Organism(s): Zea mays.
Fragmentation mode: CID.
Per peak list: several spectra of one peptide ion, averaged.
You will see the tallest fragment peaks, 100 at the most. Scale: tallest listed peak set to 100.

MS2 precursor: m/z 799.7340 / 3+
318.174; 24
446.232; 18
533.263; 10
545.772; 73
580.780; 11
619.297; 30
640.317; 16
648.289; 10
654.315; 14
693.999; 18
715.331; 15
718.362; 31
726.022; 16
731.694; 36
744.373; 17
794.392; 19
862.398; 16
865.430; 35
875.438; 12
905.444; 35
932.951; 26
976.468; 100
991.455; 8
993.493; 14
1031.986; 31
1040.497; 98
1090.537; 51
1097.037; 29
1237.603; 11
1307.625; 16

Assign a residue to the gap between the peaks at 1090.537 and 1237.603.
The gap comes to 147.066. The residue that fits is phenylalanine (F), residue mass 147.068.

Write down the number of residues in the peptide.
20 residues in total.

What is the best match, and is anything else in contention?
1. GFIQSDYVHLFPQFVDDITR - high

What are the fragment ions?
318.174 = b3+, 446.232 = b4+, 533.263 = b5+, 545.772 = y9++, 580.780 = b10++, 619.297 = y5+, 648.289 = b6+, 654.315 = b11++, 693.999 = y17+++, 718.362 = y6+, 731.694 = y18+++, 744.373 = y12++, 865.430 = y7+, 875.438 = y14++, 932.951 = y15++, 976.468 = y16++, 993.493 = y8+, 1031.986 = y17-NH3++, 1040.497 = y17++, 1090.537 = y9+, 1097.037 = y18++, 1237.603 = y10+, 1307.625 = b11+